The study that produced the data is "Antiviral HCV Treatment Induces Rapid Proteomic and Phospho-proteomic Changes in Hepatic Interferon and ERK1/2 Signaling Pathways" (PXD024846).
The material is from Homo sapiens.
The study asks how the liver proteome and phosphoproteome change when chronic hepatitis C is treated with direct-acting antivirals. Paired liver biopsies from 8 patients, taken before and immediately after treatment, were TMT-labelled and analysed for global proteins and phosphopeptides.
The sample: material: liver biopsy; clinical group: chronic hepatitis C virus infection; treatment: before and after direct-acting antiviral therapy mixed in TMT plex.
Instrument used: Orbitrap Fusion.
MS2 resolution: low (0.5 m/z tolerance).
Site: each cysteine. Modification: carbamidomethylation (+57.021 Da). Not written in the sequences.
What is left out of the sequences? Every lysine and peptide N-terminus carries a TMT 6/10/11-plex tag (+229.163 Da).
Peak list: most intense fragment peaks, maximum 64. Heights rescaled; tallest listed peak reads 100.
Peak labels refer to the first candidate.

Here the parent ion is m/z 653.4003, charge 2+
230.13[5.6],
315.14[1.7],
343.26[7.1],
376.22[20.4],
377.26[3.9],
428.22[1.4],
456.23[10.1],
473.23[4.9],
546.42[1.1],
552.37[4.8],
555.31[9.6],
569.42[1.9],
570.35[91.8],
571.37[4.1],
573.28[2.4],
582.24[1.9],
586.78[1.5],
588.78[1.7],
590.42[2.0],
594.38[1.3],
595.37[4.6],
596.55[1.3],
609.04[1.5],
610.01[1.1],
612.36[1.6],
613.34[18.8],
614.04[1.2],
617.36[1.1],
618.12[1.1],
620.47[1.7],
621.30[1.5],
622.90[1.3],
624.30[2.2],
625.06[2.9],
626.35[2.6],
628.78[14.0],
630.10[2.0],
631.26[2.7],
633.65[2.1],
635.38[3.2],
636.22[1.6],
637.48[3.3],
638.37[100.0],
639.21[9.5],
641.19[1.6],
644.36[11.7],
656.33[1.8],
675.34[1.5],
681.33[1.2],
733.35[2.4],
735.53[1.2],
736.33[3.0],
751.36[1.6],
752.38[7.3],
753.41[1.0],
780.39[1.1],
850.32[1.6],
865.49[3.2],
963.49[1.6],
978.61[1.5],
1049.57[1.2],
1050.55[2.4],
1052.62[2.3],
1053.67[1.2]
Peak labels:
ion	m/z
b1	343.26
y1	376.22
y1 13C	377.26
b2	456.23
y2	473.23
y3-H2O	552.37
b3	555.31
y3	570.35
y3 13C	571.37
b4-H3PO4	638.37
b4-H3PO4 13C	639.21
prec-H2O++	644.36
y4-H2O	733.35
b4	736.33
y5-H3PO4	752.38
y5-H3PO4 13C	753.41
y6-H3PO4	865.49
Call: LLVT[Phospho]PPK, 99%
PTMs: phosphorylation on T4
Matched intensity: 71%
Cleavages seen: 6 of 6
Protein: Alanine--glyoxylate aminotransferase (AGXT, P21549)
Observed mass: 1304.786 Da